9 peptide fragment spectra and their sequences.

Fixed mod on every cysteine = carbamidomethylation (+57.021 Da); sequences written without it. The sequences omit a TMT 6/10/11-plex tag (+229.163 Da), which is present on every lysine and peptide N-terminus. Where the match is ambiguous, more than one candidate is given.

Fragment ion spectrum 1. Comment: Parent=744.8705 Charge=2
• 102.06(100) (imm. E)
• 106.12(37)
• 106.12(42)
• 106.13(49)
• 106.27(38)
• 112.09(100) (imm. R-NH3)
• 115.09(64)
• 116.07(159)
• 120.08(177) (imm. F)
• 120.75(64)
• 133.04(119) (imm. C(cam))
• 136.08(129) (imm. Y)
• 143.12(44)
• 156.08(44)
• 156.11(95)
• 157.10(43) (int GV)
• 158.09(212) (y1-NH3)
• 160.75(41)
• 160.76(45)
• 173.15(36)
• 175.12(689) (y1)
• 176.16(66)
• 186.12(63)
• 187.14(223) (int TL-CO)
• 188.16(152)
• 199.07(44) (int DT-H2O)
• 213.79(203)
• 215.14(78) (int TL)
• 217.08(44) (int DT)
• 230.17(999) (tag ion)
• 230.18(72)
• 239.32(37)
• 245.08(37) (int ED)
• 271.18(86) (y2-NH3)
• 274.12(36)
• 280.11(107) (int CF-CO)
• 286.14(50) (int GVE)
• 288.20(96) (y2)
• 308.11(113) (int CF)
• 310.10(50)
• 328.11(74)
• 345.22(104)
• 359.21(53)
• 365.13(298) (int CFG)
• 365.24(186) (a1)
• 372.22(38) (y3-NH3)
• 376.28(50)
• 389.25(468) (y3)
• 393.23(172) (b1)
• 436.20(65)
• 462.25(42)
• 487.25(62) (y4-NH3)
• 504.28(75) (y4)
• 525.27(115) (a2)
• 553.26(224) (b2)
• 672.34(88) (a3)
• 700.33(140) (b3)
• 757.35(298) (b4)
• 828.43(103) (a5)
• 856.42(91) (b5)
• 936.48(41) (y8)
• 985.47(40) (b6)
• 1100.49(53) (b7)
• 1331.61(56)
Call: YCFGVEDTLR [0.99]
Monoisotopic mass: 1487.7282 Da
Backbone bonds with an ion: 9 of 9
Source protein: Eukaryotic peptide chain release factor subunit 1 (eRF1, Q9VPH7)
Stretches of unproven order: none

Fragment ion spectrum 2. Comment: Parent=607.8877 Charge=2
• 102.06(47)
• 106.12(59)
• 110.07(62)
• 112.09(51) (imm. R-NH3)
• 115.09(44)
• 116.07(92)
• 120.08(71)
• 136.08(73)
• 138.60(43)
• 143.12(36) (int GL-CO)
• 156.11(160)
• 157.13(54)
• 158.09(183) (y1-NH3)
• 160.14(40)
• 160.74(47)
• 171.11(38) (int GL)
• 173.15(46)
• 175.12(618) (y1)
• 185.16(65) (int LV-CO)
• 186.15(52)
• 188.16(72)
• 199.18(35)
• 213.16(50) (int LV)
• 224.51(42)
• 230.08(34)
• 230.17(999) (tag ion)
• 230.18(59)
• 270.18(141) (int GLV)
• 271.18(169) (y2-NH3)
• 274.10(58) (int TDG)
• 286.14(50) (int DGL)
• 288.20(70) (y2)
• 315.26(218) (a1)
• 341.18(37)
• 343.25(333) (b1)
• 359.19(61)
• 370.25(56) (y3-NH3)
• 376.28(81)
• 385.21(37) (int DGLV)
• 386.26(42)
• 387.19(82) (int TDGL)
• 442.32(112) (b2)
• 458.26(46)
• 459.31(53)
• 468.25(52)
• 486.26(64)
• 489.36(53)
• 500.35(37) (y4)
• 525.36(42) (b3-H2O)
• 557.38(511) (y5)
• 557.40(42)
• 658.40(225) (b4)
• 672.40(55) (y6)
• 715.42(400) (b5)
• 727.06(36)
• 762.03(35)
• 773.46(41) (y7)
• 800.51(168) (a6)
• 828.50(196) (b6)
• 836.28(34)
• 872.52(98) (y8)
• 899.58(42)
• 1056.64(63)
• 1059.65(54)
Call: IVTDGLVLR [0.99]
Monoisotopic mass: 1213.7597 Da
Backbone bonds with an ion: 8 of 8
Source protein: Protein virilizer (vir, Q9W1R5)
Stretches of unproven order: none

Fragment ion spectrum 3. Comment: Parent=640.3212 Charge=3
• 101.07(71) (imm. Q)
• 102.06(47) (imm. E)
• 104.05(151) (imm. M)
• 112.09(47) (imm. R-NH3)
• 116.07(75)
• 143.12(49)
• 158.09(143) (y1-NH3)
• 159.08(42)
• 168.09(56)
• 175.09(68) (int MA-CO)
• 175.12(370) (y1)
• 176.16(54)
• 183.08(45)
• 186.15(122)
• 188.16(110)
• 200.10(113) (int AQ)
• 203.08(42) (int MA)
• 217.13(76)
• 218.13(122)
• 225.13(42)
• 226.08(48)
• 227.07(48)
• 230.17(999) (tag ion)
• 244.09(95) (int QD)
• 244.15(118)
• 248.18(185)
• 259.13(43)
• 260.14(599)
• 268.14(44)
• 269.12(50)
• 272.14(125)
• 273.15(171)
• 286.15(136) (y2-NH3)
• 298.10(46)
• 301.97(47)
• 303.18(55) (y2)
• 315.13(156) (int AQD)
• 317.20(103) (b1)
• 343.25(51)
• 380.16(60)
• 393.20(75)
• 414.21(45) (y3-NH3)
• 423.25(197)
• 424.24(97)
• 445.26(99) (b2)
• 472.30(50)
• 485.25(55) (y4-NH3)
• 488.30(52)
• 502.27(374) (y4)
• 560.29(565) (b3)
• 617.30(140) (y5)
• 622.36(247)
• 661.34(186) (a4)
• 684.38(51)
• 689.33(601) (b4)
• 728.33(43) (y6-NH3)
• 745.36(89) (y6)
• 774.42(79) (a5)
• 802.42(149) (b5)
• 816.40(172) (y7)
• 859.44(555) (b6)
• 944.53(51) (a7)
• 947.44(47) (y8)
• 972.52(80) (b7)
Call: SQDELGLMAQDAQQR [0.99]
Monoisotopic mass: 1917.9417 Da
Backbone bonds with an ion: 13 of 14
Stretches of unproven order: A12-Q13

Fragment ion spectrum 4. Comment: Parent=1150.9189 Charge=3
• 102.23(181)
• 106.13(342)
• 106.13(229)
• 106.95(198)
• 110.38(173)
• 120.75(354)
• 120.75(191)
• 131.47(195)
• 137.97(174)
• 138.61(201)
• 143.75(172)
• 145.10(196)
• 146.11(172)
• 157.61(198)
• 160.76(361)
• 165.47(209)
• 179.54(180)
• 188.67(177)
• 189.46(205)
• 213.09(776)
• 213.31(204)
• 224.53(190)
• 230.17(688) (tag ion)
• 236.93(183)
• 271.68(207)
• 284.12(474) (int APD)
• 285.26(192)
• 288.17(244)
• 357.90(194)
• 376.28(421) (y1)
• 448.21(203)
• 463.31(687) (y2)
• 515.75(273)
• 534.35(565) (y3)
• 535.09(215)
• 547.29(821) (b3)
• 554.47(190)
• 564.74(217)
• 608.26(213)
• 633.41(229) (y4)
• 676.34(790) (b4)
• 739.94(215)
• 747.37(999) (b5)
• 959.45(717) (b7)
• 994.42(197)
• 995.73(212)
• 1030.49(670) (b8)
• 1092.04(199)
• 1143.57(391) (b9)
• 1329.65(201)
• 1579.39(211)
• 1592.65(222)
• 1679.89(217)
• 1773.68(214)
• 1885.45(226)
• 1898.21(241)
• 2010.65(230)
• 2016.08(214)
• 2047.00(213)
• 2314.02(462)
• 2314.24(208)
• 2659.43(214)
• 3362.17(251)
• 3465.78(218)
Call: TTDEAPDALATATGSSIIDVGGEEASEVASK [0.90]
Monoisotopic mass: 3449.7303 Da
Backbone bonds with an ion: 10 of 30
Stretches of unproven order: T1-D3, P6-D7, A10-E27

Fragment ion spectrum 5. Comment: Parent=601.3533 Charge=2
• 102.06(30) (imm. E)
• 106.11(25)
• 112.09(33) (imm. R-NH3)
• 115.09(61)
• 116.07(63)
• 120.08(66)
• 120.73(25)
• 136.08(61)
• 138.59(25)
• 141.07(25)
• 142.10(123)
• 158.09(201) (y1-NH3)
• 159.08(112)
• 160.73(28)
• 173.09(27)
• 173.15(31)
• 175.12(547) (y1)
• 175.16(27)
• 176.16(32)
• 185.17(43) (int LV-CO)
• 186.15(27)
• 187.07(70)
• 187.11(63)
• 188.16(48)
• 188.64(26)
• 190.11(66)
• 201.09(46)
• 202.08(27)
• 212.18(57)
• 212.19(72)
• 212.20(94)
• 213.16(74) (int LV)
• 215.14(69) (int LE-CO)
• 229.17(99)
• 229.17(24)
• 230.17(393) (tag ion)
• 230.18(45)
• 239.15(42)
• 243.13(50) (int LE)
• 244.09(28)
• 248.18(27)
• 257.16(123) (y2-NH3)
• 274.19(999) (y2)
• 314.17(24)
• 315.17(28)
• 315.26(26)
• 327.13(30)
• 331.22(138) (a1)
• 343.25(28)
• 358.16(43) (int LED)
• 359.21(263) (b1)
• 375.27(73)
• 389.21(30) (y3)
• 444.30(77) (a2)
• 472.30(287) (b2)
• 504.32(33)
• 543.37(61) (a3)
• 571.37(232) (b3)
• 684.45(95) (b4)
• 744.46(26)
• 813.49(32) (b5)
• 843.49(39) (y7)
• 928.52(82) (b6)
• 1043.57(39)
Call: ELVLEDVR [0.99]
Monoisotopic mass: 1200.6917 Da
Backbone bonds with an ion: 7 of 7
Stretches of unproven order: none

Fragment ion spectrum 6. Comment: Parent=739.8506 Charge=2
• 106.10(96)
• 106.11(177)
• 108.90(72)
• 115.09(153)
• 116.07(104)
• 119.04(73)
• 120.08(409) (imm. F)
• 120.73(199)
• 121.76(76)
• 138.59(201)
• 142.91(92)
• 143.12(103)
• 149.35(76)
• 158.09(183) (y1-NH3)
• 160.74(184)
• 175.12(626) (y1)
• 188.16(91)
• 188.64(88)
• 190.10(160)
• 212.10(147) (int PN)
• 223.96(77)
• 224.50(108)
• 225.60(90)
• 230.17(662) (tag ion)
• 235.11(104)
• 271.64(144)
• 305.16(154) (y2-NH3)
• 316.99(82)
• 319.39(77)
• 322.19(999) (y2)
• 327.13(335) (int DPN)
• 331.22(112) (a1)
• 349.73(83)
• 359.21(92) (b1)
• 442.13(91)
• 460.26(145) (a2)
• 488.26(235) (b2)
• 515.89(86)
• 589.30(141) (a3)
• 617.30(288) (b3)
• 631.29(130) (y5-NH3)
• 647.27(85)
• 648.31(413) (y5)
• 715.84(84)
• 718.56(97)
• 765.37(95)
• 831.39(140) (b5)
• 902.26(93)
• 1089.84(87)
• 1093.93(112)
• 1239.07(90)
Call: EEEVDPNDFR [0.99]
Monoisotopic mass: 1477.6888 Da
Backbone bonds with an ion: 6 of 9
Stretches of unproven order: V4-D5, P6-D8

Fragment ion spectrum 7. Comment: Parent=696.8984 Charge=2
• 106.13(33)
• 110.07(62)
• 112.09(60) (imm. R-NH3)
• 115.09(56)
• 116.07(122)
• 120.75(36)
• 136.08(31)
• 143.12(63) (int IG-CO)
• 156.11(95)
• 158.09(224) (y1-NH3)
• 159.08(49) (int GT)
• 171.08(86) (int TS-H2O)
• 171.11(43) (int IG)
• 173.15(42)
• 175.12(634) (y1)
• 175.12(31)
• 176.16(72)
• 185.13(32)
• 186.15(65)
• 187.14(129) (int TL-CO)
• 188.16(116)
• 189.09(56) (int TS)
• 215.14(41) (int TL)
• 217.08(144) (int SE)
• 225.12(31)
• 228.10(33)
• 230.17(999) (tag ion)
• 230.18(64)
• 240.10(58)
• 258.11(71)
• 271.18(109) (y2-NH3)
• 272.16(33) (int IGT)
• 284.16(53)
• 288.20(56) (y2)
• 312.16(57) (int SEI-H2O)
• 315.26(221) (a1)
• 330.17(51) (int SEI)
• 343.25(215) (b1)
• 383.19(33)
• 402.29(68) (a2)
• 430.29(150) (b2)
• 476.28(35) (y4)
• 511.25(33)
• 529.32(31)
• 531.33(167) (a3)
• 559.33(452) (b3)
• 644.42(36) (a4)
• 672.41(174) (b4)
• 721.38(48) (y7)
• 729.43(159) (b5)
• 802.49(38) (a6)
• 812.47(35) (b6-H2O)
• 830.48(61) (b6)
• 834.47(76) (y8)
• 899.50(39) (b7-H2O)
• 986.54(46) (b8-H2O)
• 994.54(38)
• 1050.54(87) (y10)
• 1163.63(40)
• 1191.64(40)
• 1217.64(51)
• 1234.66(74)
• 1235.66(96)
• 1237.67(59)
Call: LSEIGTSSTLR [0.99]
Monoisotopic mass: 1391.7823 Da
Backbone bonds with an ion: 9 of 10
Source protein: RuvB-like helicase 1 (pont, Q9VH07)
Stretches of unproven order: S8-T9

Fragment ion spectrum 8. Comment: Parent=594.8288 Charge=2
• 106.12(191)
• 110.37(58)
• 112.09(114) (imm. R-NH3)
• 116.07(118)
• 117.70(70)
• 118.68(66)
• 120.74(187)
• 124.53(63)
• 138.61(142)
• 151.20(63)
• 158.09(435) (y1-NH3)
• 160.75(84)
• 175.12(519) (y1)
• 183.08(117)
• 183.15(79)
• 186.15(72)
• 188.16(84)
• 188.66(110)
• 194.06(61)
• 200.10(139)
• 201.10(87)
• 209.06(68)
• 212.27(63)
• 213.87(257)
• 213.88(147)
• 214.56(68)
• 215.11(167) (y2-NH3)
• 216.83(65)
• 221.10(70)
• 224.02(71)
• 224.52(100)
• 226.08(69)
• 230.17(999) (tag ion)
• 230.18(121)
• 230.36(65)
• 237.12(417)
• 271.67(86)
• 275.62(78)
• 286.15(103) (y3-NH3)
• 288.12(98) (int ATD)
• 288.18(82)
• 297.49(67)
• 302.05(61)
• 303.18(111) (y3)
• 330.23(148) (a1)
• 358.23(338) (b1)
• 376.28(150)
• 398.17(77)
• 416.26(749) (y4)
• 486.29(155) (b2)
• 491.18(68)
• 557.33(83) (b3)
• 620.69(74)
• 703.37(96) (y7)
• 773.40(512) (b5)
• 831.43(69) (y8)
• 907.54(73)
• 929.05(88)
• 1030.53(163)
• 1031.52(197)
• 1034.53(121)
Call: QQATDIAGR [0.98]
Monoisotopic mass: 1187.6461 Da
Backbone bonds with an ion: 6 of 8
Source protein: Insulin-degrading enzyme (Ide, P22817)
Stretches of unproven order: T4-D5, A7-G8

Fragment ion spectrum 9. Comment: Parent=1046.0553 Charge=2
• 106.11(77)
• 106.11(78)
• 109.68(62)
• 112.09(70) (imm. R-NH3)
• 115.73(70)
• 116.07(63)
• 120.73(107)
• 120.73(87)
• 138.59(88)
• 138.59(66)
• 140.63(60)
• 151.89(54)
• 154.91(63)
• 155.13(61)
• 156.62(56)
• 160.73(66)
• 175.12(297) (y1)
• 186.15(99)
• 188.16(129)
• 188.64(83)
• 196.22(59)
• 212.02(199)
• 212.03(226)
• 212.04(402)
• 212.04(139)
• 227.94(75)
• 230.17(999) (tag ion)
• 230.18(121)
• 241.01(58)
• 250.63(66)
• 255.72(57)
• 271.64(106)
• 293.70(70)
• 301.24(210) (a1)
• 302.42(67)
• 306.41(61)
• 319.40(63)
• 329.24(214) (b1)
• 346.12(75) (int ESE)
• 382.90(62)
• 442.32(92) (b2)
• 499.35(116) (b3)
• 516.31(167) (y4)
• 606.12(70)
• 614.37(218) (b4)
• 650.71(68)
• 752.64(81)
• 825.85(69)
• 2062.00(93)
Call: VLGDITESEISSDLVER [0.90]
Monoisotopic mass: 2090.0946 Da
Backbone bonds with an ion: 6 of 16
Source protein: Ubiquitin carboxyl-terminal hydrolase 7 (Usp7, Q9VYQ8)
Stretches of unproven order: I5-D13, L14-E16

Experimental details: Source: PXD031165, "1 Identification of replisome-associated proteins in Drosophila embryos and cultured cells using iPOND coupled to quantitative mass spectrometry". Species of origin: Drosophila melanogaster. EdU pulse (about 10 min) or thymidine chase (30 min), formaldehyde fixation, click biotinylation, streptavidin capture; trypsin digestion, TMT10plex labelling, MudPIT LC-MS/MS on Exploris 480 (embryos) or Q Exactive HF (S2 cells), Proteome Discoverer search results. Experimental condition: material: whole embryos; time: 3-5 h after egg laying (post-MZT); extract: iPOND streptavidin pull-down of EdU-labelled nascent chromatin; multiplexed conditions: EdU pulse and thymidine chase replicates. Protein digestion was performed with trypsin. Dissociation method: HCD.